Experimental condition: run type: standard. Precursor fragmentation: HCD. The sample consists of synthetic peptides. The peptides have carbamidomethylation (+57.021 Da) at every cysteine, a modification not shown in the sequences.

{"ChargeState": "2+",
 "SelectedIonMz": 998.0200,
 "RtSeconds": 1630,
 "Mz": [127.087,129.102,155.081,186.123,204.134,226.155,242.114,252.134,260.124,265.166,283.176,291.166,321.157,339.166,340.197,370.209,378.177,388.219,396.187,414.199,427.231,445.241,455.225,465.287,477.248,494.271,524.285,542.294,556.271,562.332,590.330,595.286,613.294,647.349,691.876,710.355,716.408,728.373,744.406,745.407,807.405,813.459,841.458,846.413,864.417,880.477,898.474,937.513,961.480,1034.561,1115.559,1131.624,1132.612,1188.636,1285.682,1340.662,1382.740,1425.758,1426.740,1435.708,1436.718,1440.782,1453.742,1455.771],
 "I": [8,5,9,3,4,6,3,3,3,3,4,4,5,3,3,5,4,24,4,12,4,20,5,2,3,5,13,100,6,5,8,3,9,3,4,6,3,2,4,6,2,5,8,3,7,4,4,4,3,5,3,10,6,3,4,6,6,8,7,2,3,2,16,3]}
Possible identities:
1) GPKGDTGPPGPPGPAGIPGPSGK	0.99
PTMs: none | Share of listed intensity explained: 75% | Backbone bonds with an ion: 18 of 22 | Observed mass: 1994.025 Da
Explained peaks: a2 127.09, y1-H2O 129.10, b2 155.08, y2-H2O 186.12, y2 204.13, internal PK 226.16, internal GPS 242.11, internal GPP 252.13, b3-H2O 265.17, b3 283.18, y3 291.17, internal PGPS 339.17, b4 340.20, y4-H2O 370.21, y4 388.22, internal PGPSG 396.19, y5-H2O 427.23, y5 445.24, b5 455.23, internal PPGPAG 477.25, y6-H2O 524.29, y6 542.29, b6 556.27, b7-H2O 595.29, b7 613.29, y16++ 691.88, b8 710.36, b9 807.41, b10-H2O 846.41, b10 864.42, y10 880.48, y11 937.51, b11 961.48, y12 1034.56, b13 1115.56, y13 1131.62, y14 1188.64, y15 1285.68, b16 1340.66, y16 1382.74, b17-NH3 1436.72, b17 1453.74